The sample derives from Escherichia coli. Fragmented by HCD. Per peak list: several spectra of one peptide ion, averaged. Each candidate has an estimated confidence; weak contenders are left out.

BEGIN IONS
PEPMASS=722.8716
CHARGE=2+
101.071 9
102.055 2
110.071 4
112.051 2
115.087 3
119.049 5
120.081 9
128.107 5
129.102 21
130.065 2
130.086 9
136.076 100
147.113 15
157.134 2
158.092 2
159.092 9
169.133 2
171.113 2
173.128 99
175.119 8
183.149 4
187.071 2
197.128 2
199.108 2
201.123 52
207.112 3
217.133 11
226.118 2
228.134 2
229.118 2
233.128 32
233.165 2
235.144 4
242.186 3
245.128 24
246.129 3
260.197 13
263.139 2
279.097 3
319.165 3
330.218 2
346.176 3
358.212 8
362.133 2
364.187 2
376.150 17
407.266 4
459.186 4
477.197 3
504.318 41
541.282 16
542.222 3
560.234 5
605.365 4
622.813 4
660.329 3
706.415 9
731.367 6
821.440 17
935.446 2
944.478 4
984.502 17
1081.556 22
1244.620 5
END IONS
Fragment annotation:
  147.113 y1 +K
  260.197 y2 +I
  407.266 y3 +F
  504.318 y4 +P
  605.365 y5 +T
  706.415 y6 +T
  821.440 y7 +D
  984.502 y8 +Y
  1081.556 y9 +P
  541.282 y9++
  1244.620 y10 +Y
  622.813 y10++
  201.123 b2 +TV
  364.187 b3 +Y
  129.102 y1-H2O
  130.086 y1-NH3
  242.186 y2-H2O
  346.176 b3-H2O
  173.128 a2
  171.113 internal TP-CO
  199.108 internal TP
  217.133 internal PF-CO
  235.144 internal VY-CO
  245.128 internal PF
  263.139 internal VY
  279.097 internal YD
  358.212 internal PFI
  376.150 internal PYD
  477.197 internal PYDT
  120.081 F immonium
  136.076 Y immonium
  246.129 internal PF M+1
Peptide call: TVYPYDTTPFIK 99%
Modifications: none
Molecular formula: C70H101N13O20
Calculated mass: 1443.7286 Da
Backbone bonds with an ion: 10 of 11
Order not shown by the fragments: T1-V2